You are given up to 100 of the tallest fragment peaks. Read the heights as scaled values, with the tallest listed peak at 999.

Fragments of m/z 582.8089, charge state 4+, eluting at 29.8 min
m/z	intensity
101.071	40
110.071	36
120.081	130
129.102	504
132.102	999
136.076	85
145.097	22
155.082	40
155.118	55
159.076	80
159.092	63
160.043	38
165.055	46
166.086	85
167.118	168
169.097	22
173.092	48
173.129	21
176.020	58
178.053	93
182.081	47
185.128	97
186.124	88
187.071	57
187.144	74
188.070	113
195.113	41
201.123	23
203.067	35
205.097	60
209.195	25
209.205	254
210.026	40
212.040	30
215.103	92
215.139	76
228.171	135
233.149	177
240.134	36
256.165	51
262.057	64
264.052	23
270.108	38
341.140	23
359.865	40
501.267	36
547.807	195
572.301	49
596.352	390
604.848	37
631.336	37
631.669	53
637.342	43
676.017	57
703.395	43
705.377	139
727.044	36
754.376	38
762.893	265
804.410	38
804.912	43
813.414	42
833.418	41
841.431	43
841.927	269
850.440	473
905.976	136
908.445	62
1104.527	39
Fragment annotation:
101.071 → Q immonium
132.102 → y1
145.097 → int. AT-CO
155.082 → int. AT-H2O
159.076 → int. TG
173.092 → int. AT
173.129 → int. LS-CO
186.124 → int. GK
187.071 → int. DA
201.123 → int. LS
203.067 → int. SD
215.103 → int. VD
215.139 → y2-H2O
228.171 → int. KV
233.149 → y2
547.807 → b9++
596.352 → b5
637.342 → b17+++
703.395 → y7
705.377 → b12++
754.376 → b13-NH3++
762.893 → b13++
804.410 → b14-H2O++
804.912 → b14-H2O++ iso1
813.414 → b14++
833.418 → b15-NH3++
841.927 → b15++
905.976 → b16++
Candidates, best first:
1) KPRVDVRQDLSDDTGKVDATL | secure
Mods: none | Error: -0.7 ppm | Intensity explained: 52% | Cleavages seen: 10 of 20 | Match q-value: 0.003 | Observed mass: 2327.206 Da

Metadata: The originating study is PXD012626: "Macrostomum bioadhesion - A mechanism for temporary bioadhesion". This one is from Macrostomum lignano. Conditions of this sample: strain: DV1; material: adhesive footprints. Protease used: chymotrypsin. Instrument: Q Exactive (fragmentation by HCD).